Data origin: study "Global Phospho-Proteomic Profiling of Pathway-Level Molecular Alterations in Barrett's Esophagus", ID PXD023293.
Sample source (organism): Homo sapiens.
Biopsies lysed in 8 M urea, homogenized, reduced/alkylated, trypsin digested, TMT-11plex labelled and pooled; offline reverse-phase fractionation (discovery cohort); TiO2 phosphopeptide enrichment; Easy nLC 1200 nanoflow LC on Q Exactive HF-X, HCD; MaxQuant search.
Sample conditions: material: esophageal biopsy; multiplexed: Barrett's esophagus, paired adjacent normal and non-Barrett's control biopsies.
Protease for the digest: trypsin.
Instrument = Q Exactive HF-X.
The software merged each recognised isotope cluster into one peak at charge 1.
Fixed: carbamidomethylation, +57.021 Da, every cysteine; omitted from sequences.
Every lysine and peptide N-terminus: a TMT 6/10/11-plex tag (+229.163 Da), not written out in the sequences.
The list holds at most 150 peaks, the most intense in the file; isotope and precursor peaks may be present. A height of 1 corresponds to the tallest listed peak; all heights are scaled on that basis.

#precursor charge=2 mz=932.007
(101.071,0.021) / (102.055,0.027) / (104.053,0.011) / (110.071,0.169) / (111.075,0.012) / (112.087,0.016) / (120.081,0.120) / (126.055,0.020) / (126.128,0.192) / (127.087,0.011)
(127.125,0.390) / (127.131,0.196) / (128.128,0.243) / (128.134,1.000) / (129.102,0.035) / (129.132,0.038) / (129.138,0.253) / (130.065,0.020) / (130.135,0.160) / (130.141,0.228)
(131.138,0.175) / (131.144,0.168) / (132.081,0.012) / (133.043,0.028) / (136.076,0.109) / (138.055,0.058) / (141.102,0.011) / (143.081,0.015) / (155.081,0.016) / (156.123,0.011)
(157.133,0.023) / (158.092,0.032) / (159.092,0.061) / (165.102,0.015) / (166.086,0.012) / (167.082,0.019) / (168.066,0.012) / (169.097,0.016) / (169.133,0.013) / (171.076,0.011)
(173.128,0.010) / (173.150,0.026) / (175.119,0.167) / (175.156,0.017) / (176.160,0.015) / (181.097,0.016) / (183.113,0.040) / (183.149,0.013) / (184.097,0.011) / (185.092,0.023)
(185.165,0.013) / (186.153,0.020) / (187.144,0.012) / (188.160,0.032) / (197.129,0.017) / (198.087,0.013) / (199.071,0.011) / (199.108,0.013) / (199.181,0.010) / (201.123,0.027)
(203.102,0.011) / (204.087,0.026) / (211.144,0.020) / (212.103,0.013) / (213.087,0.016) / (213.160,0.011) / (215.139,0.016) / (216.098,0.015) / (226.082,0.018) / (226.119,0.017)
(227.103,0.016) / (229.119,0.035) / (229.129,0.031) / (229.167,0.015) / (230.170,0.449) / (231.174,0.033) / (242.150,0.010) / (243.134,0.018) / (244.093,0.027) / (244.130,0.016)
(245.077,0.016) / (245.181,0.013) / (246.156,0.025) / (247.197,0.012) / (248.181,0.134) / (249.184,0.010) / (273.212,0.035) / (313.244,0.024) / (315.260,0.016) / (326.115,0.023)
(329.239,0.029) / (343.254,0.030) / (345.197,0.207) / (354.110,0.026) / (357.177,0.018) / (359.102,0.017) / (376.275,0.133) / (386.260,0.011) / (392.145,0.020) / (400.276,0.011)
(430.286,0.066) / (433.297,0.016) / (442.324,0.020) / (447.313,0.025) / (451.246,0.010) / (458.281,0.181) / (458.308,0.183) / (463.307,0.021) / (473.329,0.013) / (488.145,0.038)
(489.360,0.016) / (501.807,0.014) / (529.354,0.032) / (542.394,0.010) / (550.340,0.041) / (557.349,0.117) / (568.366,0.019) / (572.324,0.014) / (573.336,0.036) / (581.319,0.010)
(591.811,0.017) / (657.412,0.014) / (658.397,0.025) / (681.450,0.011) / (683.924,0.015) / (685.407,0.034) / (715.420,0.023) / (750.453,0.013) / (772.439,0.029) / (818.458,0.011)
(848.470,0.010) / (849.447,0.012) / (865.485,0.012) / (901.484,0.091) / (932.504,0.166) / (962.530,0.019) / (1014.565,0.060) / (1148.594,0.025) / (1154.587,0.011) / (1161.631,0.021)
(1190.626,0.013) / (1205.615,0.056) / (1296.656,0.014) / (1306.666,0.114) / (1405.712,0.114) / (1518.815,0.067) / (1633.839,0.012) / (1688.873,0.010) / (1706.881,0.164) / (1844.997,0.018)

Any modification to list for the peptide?
None.

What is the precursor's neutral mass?
Taking the proton mass 1.00728 off the m/z and then multiplying by 2 gives 1861.999 Da.

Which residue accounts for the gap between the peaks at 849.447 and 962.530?
The step is 113.083; leucine or isoleucine (L/I) has residue mass 113.084 and matches it.

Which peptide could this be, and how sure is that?
DLVTGGELFEDIVAR
Match probability: 99%

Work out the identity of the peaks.
mz,ion
102.055,Imm-E
112.087,Imm-R-NH3
120.081,Imm-F
126.128,tag reporter
127.125,tag reporter
127.131,tag reporter
128.128,tag reporter
128.134,tag reporter
129.132,tag reporter
129.138,tag reporter
130.135,tag reporter
130.141,tag reporter
131.138,tag reporter
131.144,tag reporter
158.092,y1-NH3
173.128,internal VT-CO
175.119,y1
183.113,internal VT-H2O
185.165,internal LV-CO
198.087,internal TGG-H2O
201.123,internal VT
213.160,internal LV
215.139,internal EL-CO
216.098,internal TGG
226.082,internal GGE-H2O
229.119,internal DI
229.129,y2-NH3
230.170,whole tag
231.174,whole tag M+1
243.134,internal EL
244.093,internal GGE
245.077,internal ED
246.156,y2
345.197,b1
357.177,internal GGEL
392.145,internal FED
430.286,a2
458.281,b2
458.308,y4
529.354,a3
557.349,b3
573.336,y5
658.397,b4
715.420,b5
772.439,b6
849.447,y7
901.484,b7
962.530,y8
1014.565,b8
1148.594,y10
1161.631,b9
1205.615,y11
1306.666,y12
1405.712,b11

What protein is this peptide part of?
Calcium/calmodulin-dependent protein kinase type II subunit beta (CAMK2B, Q13554), residues 91 to 105; the same sequence is also encoded elsewhere (other genes: 3).

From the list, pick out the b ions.
b1, b2, b3, b4, b5, b6, b7, b8, b9 and b11.

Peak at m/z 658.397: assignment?
m/z 658.397 is due to b4, that is, the first 4 residues (DLVT), charge 1+.

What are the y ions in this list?
y1, y2, y4, y5, y7, y8, y10, y11 and y12.